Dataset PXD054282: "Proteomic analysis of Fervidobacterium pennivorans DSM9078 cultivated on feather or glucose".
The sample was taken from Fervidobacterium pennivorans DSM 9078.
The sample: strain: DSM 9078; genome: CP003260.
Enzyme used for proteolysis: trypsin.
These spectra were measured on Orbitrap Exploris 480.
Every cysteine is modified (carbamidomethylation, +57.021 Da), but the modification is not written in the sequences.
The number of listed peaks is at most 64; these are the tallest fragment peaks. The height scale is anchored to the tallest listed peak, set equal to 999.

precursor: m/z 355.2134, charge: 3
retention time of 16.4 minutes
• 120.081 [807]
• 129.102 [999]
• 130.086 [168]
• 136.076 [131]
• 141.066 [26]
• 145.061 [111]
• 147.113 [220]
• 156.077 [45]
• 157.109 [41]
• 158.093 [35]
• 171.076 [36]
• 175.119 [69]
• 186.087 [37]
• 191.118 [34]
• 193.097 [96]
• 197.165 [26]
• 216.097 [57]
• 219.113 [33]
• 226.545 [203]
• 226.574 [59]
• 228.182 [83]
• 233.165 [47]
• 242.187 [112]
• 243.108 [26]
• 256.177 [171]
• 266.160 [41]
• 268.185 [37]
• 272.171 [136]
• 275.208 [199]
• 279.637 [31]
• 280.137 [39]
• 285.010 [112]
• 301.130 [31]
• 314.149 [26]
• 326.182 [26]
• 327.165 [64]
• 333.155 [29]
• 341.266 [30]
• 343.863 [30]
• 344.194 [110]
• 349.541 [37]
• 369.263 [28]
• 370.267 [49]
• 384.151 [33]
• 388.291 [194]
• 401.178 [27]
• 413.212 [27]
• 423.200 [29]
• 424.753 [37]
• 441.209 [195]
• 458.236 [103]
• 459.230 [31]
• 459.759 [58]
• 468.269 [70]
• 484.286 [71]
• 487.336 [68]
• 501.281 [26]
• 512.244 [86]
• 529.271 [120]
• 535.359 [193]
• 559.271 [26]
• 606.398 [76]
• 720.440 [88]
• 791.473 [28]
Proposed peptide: KSGANAFLKK 0.99
PTMs: none
Matched intensity: 70%
Cleavages seen: 9 of 9
Precursor neutral mass: 1062.618 Da
Order taken from the database: none
Ions assigned: 120.081 is imm(F), 129.102 is y_1-18, 130.086 is y_1-17, 145.061 is SG internal, 147.113 is y_1, 158.093 is AN-28 internal, 186.087 is AN internal, 191.118 is AF-28 internal, 216.097 is SGA internal, 219.113 is AF internal, 242.187 is LK internal, 243.108 is GAN internal, 268.185 is y_4(2+), 275.208 is y_2, 326.182 is b_4-18, 327.165 is b_4-17, 333.155 is NAF internal, 344.194 is b_4, 349.541 is parent-17(3+), 388.291 is y_3, 424.753 is y_8(2+), 441.209 is b_5-17, 458.236 is b_5, 459.759 is y_9-17(2+), 468.269 is y_9(2+), 501.281 is a_6, 512.244 is b_6-17, 529.271 is b_6, 535.359 is y_4, 606.398 is y_5, 720.440 is y_6, 791.473 is y_7